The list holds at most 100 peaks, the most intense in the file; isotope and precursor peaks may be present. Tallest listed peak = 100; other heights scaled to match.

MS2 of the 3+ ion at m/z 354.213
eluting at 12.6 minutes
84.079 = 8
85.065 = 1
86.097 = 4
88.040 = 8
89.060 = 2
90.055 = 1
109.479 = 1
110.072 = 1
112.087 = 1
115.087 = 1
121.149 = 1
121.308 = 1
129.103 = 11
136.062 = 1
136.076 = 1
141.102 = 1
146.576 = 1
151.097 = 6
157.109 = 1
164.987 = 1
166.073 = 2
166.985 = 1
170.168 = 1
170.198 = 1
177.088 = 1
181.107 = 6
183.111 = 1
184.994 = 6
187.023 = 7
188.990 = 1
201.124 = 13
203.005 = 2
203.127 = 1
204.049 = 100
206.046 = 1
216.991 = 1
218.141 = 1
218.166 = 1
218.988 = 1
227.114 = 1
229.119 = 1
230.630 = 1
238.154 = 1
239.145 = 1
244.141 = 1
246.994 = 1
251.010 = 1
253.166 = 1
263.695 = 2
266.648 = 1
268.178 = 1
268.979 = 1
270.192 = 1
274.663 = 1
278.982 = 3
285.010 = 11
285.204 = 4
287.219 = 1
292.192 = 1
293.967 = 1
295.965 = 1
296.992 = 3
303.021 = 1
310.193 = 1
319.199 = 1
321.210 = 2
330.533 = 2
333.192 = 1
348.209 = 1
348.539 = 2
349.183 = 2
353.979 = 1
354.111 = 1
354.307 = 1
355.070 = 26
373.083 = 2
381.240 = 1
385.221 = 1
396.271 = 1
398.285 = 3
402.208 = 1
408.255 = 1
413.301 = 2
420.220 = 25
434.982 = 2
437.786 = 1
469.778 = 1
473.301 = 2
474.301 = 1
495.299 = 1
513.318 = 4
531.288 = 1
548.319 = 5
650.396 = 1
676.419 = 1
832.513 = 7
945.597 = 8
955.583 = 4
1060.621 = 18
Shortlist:
* DIRKKSRSA	high
PTMs: none | Formula: C43H81N17O14 | Theoretical neutral mass: 1059.6149 Da | Intensity explained: 31% | Cleavages seen: 8 of 8 | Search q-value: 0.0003 | Source protein: Protein IWS1 homolog (IWS1, Q96ST2) | Taxon: Homo sapiens
Annotation:
| m/z | ion |
|---|---|
| 86.097 | imm(L/I) |
| 88.040 | a1 |
| 90.055 | y1 |
| 112.087 | imm(R-NH3) |
| 177.088 | y2 |
| 201.124 | a2 |
| 229.119 | b2 |
| 274.663 | y5²⁺ |
| 321.210 | b5²⁺ |
| 333.192 | y3 |
| 348.209 | precursor-H2O³⁺ |
| 348.539 | precursor-NH3³⁺ |
| 385.221 | b3 |
| 402.208 | y4-H2O |
| 408.255 | y7-NH3²⁺ |
| 413.301 | internal-RKK |
| 420.220 | y4 |
| 473.301 | y8²⁺ |
| 495.299 | b4-H2O |
| 513.318 | b4 |
| 531.288 | y5-NH3 |
| 548.319 | y5 |
| 676.419 | y6 |
| 832.513 | y7 |
| 945.597 | y8 |
| 1060.621 | precursor |

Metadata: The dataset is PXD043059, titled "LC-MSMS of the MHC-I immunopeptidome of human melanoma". The biological material was derived from Homo sapiens. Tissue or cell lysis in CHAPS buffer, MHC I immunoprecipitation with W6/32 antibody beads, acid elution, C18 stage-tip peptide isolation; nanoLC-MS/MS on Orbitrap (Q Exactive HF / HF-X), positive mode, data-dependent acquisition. Conditions of this sample: extract: MHC class I immunoprecipitated peptides. Enzyme field: none; sample not digested.